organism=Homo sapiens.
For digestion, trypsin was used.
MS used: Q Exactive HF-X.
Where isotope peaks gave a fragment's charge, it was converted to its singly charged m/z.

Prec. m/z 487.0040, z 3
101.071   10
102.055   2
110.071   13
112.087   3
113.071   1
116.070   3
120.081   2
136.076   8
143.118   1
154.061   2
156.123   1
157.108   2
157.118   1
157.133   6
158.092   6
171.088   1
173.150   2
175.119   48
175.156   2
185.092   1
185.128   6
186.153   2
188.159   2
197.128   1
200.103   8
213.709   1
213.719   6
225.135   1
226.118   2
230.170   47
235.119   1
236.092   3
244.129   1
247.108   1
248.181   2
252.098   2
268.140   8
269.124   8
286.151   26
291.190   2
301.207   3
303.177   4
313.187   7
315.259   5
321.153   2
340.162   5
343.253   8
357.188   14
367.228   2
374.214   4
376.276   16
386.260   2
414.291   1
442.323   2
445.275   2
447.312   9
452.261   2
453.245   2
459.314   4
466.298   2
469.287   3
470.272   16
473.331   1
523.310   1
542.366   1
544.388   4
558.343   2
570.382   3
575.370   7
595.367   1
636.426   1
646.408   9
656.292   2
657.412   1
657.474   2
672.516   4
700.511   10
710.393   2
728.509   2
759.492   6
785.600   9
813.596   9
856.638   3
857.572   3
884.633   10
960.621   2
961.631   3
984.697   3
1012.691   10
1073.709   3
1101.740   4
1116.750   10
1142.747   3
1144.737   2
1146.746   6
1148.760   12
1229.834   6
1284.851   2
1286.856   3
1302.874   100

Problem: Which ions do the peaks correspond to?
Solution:
ion	m/z
y1	376.28
y2	447.31
y3	575.37
y4	646.41
y5	759.49
y6	1116.75
b1	343.25
b2	700.51
b3	813.60
b4	884.63
b5	1012.69
b6(2+)	542.37
y3-NH3	558.34
a1	315.26
a2	672.52
a3	785.60
a4	856.64
a5	984.70
int LAQ	313.19
imm Q	101.07
cleaved tag	230.17

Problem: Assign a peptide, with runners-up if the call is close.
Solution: [TMT6plex]-IK[TMT6plex]LAQAK[TMT6plex] [almost certain, 99%]

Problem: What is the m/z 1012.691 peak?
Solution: For m/z 1012.691, the assignment is b5: the first 5 residues (IKLAQ), charge 1+.

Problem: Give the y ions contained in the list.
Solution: y1, y2, y3, y4, y5 and y6.